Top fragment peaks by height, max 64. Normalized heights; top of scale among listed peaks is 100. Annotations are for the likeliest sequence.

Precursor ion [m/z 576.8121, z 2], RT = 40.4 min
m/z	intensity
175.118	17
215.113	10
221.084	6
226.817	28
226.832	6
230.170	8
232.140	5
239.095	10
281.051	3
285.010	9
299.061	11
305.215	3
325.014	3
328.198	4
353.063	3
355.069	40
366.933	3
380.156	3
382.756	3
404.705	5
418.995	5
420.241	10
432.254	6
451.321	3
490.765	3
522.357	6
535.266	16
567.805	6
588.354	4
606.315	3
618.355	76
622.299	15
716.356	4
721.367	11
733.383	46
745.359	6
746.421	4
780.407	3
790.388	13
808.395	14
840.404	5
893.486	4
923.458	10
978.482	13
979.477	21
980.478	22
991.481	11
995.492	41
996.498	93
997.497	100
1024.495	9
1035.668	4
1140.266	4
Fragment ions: [(175.118, "y1"), (215.113, "y2-NH3"), (232.140, "y2"), (305.215, "intact tag"), (328.198, "y3-NH3"), (420.241, "b1"), (432.254, "y4"), (535.266, "b2"), (567.805, "p-H2O²⁺"), (618.355, "y6"), (622.299, "b3"), (716.356, "y7-NH3"), (721.367, "b4"), (733.383, "y7"), (780.407, "a5"), (790.388, "b5-H2O"), (808.395, "b5")]
Peptide call: (tmtpro)-DDSVSLGR
How sure: confident
PTMs: a TMTpro tag on the N-terminus; Chemical formula: C41[13C]7H82N12[15N]2O18; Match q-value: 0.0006; Measured neutral mass: 1151.610 Da; Order not shown by the fragments: none

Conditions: Proteins were cut into peptides with trypsin. Spectrometer: Orbitrap Fusion Lumos.